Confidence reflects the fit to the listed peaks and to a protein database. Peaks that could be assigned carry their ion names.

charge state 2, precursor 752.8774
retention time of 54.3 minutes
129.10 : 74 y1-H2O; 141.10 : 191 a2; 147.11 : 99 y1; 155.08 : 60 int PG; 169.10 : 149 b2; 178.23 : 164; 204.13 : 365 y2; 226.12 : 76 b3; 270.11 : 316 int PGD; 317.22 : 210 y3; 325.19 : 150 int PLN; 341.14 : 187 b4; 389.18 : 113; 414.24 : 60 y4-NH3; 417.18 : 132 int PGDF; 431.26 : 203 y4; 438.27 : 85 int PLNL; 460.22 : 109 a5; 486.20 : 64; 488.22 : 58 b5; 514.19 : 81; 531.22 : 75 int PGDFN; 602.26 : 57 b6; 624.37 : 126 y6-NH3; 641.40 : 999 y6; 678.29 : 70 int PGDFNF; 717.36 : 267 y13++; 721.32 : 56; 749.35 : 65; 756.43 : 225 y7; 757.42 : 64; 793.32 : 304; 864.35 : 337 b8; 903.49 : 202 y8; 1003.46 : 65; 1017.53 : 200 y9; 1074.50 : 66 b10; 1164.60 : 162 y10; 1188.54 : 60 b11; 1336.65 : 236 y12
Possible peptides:
  APGDFNFDPLNLGK - very strong
Mods: none
Matched intensity: 85%
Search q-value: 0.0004
Protein match: Uncharacterized protein (I4F81_009187, A0ACC3C8Q6)
Precursor neutral mass: 1503.740 Da

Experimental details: Sample species: Pyropia haitanensis. The sample: material: thalli; treatment: hydrated (control). The peptides come from proteins digested with trypsin. These are HCD spectra acquired on Orbitrap Fusion Lumos.